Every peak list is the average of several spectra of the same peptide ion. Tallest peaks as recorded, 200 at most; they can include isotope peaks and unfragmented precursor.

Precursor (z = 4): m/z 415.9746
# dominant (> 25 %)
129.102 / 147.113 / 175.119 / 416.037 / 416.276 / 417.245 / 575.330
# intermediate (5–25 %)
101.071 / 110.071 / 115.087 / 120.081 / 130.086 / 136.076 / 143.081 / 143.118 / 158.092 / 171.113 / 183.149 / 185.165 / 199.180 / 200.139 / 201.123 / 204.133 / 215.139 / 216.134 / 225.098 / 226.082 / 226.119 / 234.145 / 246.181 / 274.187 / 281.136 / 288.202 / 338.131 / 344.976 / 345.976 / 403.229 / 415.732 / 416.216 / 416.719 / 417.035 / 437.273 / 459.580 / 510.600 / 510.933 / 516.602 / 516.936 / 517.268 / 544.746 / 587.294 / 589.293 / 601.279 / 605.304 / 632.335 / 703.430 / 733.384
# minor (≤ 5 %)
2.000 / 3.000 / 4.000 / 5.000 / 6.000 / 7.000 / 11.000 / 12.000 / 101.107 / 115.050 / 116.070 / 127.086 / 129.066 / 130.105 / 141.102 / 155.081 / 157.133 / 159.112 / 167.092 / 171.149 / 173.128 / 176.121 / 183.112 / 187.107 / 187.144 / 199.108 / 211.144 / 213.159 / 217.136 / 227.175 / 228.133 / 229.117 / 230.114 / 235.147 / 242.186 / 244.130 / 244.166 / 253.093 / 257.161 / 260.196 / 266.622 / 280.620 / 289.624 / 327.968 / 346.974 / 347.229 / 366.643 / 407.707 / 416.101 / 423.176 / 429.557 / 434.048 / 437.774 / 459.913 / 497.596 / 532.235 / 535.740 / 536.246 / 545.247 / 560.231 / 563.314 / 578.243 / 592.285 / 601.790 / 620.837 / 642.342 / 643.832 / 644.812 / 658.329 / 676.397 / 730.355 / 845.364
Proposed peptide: LGGGHGGHN(+0.98)GLKDIISK
Confidence: confident
Mods: deamidation on N9 | Monoisotopic mass: 1659.8693 Da | Matched intensity: 23% | Backbone bonds with an ion: 11 of 16 | From protein: Peptidyl-tRNA hydrolase (pth, P0A7D1) | Organism: Escherichia coli | Residues the ladder does not order: H5-G7, H8-N9, K12-I14
Annotation:
- 101.11: imm(K)
- 110.07: imm(H)
- 129.10: y(1)-H2O
- 130.09: y(1)-NH3
- 130.11: y(1)-H2O 13C
- 143.12: a(2)
- 147.11: y(1)
- 171.11: b(2)
- 200.14: a(3)
- 216.13: y(2)-H2O
- 217.14: y(2)-H2O 13C
- 228.13: b(3)
- 234.15: y(2)
- 235.15: y(2) 13C
- 347.23: y(3)
- 437.27: y(8)^2
- 437.77: y(8)^2 13C
- 459.58: y(13)^3
- 459.91: y(13)^3 13C
- 497.60: y(15)^3
- 516.60: y(16)^3
- 516.94: y(16)^3 13C
- 517.27: y(16)^3 13C2
- 563.31: y(10)^2
- 592.29: b(13)-H2O^2
- 703.43: y(6)
- 845.36: b(10)

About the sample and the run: Organism: Escherichia coli. The spectra were recorded with HCD fragmentation.